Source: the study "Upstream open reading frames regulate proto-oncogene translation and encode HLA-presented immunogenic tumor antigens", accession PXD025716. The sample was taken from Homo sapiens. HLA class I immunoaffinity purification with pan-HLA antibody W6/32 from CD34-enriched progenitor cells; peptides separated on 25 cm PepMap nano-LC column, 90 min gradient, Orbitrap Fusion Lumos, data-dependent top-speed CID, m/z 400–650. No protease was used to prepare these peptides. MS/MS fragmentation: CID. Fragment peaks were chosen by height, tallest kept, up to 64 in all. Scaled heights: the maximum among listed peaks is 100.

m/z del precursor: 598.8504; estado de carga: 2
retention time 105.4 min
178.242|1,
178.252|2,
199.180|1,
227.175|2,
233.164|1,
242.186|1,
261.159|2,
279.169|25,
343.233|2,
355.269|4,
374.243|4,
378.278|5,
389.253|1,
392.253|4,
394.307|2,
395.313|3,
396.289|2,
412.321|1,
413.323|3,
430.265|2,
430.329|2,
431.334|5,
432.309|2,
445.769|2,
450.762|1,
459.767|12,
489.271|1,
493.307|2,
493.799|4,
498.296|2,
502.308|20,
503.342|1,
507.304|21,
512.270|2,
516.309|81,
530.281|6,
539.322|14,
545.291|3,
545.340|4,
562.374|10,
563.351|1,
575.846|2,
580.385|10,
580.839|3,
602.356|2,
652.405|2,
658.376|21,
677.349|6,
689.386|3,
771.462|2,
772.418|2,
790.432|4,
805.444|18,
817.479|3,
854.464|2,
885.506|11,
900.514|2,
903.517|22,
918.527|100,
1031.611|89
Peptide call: KTLSDIFLLF
Confidence: 0.99
Also possible: nothing close
Molecular formula: C59H93N11O15; Calculated mass: 1195.6853 Da; Precursor error: +0.8 ppm; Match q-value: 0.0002; Taxon: Homo sapiens; Residues the ladder does not order: K1-L3
What each peak is:
199.18  int LL-CO
227.18  int LL
261.16  y2-H2O
279.17  y2
343.23  b3
374.24  y3-H2O
392.25  y3
430.27  b4
450.76  b8-H2O 2+
459.77  b8 2+
489.27  int DIFL
507.30  b9-H2O 2+
516.31  b9 2+
539.32  y4
545.29  b5
652.41  y5
658.38  b6
805.44  b7
854.46  y7
900.51  b8-H2O
918.53  b8
1031.61  b9